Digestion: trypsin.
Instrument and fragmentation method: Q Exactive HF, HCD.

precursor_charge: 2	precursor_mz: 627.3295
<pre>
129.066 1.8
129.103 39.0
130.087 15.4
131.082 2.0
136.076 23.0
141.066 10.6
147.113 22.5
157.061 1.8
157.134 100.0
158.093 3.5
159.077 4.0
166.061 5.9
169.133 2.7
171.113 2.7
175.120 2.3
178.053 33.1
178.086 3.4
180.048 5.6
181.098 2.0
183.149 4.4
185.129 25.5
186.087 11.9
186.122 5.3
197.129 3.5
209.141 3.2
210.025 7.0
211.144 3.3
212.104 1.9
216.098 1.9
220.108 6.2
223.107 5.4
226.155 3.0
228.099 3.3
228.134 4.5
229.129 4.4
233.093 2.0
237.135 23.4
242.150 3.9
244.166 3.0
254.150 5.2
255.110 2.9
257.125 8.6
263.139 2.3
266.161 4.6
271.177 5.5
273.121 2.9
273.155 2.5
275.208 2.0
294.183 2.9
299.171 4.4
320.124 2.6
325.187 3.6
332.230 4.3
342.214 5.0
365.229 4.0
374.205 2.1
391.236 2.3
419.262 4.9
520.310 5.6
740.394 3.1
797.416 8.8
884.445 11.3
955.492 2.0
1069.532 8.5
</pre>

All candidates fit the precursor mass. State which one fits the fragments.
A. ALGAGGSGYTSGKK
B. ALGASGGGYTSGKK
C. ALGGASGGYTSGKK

The answer is C. Number of matched b and y ions: 10 for A, 10 for B and 13 for C.

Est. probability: 99%
Fragment assignments: 129.066 -> int GA; 129.103 -> y1-H2O+; 130.087 -> y1-NH3+; 131.082 -> int AS-CO; 136.076 -> Y immonium; 141.066 -> int AS-H2O; 147.113 -> y1+; 157.134 -> a2+; 159.077 -> int AS; 171.113 -> int LG; 185.129 -> b2+; 186.087 -> int GGA; 186.122 -> int GK; 216.098 -> int GAS; 228.134 -> int LGG; 242.150 -> b3+; 271.177 -> a4+; 273.121 -> int GGAS; 273.155 -> int SGK; 275.208 -> y2+; 299.171 -> b4+; 332.230 -> y3+; 374.205 -> int TSGK; 419.262 -> y4+; 520.310 -> y5+; 740.394 -> y7+; 797.416 -> y8+; 884.445 -> y9+; 955.492 -> y10+; 1069.532 -> y12+